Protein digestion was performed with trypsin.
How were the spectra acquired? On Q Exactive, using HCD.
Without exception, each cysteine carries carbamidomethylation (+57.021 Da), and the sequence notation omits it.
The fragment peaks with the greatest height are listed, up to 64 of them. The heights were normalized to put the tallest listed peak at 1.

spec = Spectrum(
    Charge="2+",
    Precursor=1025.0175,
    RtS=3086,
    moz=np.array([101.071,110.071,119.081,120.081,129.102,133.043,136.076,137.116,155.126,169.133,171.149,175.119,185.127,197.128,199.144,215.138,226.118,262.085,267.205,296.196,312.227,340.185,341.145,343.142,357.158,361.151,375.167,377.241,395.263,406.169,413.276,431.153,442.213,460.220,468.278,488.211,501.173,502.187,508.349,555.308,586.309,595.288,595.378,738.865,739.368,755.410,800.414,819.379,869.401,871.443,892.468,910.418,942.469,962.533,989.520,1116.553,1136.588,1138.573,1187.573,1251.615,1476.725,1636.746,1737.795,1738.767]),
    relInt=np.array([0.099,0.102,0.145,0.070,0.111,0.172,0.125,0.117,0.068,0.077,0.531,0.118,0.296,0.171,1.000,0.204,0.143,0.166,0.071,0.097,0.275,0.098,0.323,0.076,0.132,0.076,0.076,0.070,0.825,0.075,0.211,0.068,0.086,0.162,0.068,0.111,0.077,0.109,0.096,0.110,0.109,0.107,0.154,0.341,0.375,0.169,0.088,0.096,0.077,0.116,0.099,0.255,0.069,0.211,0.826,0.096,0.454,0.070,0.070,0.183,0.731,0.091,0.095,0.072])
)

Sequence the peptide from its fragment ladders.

For precursor m/z 1025.0175 and charge 2+: neutral mass 2048.020 Da.

y series (read from the C-terminus; start 19.018, water plus a proton):
y1 185.127: +166.109 = R(+10.01)
y3 395.263: +210.136 = a gap that may be L/I + P (this step gives no order)
y4 508.349: +113.086 = L/I
y5 595.378: +87.029 = S
y6 755.410: +160.032 = C(+57.02)
y7 892.468: +137.058 = H
y8 989.520: +97.052 = P
y9 1136.588: +147.068 = F
y10 1251.615: +115.027 = D
y12 1476.725: +225.110 = a gap that may be P + Q (this step gives no order)
y13 1636.746: +160.021 = C(+57.02)
y14 1737.795: +101.049 = T
Subtracting the last y ion from MH+: 311.23 = unidentified residues

Starting from a proton (1.007), the b series reads from the N-terminus:
b2 199.144: +198.137 = a mass that would fit V + V
b3 312.227: +113.083 = L/I
b4 413.276: +101.049 = T

Reading, N- to C-terminus: [198.137 Da]LTC[225.110 Da]DFPHCSL[210.136 Da]R[+10.0083] (unresolved stretches are given as masses). L stands for leucine or isoleucine, which have the same mass.

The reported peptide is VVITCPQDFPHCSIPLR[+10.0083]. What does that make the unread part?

198.137 Da is VV, whose residues add up to 198.137.
225.110 Da is PQ, whose residues add up to 225.111.
210.136 Da is PL, whose residues add up to 210.137.
Its calculated mass is 2048.021 Da, and the precursor gives 2048.020.

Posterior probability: 99%
Ions assigned: [(101.071, "Imm-Q"), (110.071, "Imm-H"), (120.081, "Imm-F"), (133.043, "Imm-C(cam)"), (171.149, "a(2)"), (185.127, "y(1)"), (197.128, "int. IT-18"), (199.144, "b(2)"), (215.138, "int. IT"), (226.118, "int. PQ"), (262.085, "int. TC"), (312.227, "b(3)"), (341.145, "int. PQD"), (343.142, "int. CSI-18"), (357.158, "int. ITC-18"), (361.151, "int. CSI"), (375.167, "int. ITC"), (395.263, "y(3)"), (413.276, "b(4)"), (488.211, "int. PQDF"), (501.173, "int. CPQD"), (508.349, "y(4)"), (595.378, "y(5)"), (738.865, "y(12)(2+)"), (739.368, "y(12)(2+) 13C"), (755.410, "y(6)"), (819.379, "b(14)-17(2+)"), (869.401, "y(14)(2+)"), (892.468, "y(7)"), (989.520, "y(8)"), (1136.588, "y(9)"), (1251.615, "y(10)"), (1476.725, "y(12)"), (1636.746, "y(13)"), (1737.795, "y(14)")]